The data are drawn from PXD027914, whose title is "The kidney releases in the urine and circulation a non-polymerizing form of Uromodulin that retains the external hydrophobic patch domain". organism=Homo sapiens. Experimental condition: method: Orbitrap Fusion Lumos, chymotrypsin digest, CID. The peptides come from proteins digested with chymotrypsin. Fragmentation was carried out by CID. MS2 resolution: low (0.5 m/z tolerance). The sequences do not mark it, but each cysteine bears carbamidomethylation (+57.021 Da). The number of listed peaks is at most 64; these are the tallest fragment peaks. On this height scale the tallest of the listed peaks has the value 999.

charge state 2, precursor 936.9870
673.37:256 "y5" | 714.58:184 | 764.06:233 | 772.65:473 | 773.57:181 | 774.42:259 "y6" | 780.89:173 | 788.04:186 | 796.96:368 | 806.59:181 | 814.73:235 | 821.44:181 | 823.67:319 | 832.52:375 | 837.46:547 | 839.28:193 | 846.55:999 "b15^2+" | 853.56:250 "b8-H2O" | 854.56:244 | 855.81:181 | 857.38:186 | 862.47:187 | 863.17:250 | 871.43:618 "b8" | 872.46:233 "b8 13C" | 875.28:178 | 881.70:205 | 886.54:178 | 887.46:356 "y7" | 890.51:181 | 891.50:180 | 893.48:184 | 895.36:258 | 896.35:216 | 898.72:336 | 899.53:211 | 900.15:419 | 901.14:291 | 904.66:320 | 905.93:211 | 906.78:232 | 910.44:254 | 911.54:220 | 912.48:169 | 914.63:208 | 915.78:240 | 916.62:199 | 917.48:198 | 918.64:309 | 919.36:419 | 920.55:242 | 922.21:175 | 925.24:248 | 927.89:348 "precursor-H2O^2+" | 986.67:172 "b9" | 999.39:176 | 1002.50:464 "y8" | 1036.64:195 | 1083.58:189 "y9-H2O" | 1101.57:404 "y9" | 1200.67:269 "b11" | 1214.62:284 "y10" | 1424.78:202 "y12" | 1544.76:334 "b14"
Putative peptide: FVDSPIIVDITKDTFY
P(correct): 0.99
Monoisotopic mass: 1871.9557 Da
Mass error: +2.0 ppm
Cleavages seen: 9 of 15
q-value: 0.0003
Termini: one end was not made by the enzyme
Order not fixed by the main ion series: F1-S4, P5-I6, K12-T14